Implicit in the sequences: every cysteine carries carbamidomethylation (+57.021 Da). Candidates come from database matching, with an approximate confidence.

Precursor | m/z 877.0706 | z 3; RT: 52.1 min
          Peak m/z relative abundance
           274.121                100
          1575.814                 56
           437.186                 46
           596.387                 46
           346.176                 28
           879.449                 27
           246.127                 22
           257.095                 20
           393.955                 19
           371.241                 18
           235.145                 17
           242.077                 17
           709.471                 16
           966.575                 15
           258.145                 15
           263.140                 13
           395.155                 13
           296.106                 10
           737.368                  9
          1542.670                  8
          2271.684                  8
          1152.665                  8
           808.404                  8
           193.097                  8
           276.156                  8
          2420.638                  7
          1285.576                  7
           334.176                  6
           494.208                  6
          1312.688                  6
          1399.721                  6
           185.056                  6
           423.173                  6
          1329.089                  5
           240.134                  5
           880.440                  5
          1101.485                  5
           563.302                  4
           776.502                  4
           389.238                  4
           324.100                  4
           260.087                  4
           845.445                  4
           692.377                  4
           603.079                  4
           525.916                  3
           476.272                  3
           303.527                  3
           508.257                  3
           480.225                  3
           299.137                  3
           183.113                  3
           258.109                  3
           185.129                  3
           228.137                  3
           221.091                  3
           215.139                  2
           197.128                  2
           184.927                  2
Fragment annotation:
ion	m/z
y3	371.241
y5	596.387
y6	709.471
y8	966.575
y10	1152.665
y11	1312.688
y12	1399.721
b3	260.087
b2-H2O	185.056
b3-H2O	242.077
Candidate sequences:
  DSGYYGTEELDSCSVQELPKPVR	probable
Mods: only the fixed ones; Molecular formula: C112H173N29O42S; Precursor error: -4.3 ppm; Matched intensity: 20%; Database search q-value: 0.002; Source protein: F-spondin, putative (A0A3Q0KUB1); Residues: 292-314; Species: Schistosoma mansoni; Order not fixed by the main ion series: D1-G3, Y4-D11, S14-V15, Q16-E17, P19-K20, P21-R23

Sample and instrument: The sample analysed here came from Schistosoma mansoni. Sample details: material: esophageal fragment; time: adult, 45 days after mouse infection. Enzyme: trypsin.